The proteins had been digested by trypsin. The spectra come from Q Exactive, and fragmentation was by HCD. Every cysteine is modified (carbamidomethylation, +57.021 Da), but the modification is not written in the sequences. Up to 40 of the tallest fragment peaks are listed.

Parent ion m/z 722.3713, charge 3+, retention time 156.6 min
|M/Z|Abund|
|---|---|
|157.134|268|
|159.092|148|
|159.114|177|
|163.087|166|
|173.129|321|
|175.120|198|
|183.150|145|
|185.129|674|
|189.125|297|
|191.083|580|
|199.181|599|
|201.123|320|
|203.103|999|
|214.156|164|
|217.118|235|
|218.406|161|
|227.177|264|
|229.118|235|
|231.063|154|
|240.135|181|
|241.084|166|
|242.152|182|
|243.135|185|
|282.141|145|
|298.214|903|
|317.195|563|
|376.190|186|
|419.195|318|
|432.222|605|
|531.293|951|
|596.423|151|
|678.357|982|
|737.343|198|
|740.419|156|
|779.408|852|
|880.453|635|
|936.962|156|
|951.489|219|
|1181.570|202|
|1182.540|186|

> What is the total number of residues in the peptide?
It has 20 residues.

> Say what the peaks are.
[(175.120, "y1"), (317.195, "y3"), (432.222, "y4"), (531.293, "y5"), (678.357, "y6"), (779.408, "y7"), (880.453, "y8"), (951.489, "y9"), (185.129, "b2"), (298.214, "b3"), (740.419, "b7"), (157.134, "a2"), (199.181, "internal II-CO"), (201.123, "internal ID-CO"), (203.103, "internal TT"), (227.177, "internal II"), (229.118, "internal ID"), (231.063, "internal DD")]

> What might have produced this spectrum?
IAIIVDDMIDDATTFVDAAR (prob. 0.99)

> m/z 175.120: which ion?
At m/z 175.120: y1, corresponding to the last residue (R), charge 1+.

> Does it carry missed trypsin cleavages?
Zero missed sites.

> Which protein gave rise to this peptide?
ribose-phosphate diphosphokinase (NEMVEDRAFT_v1g238966, A7RKP7), residues 260 to 279; it is shared, with other genes numbering 1.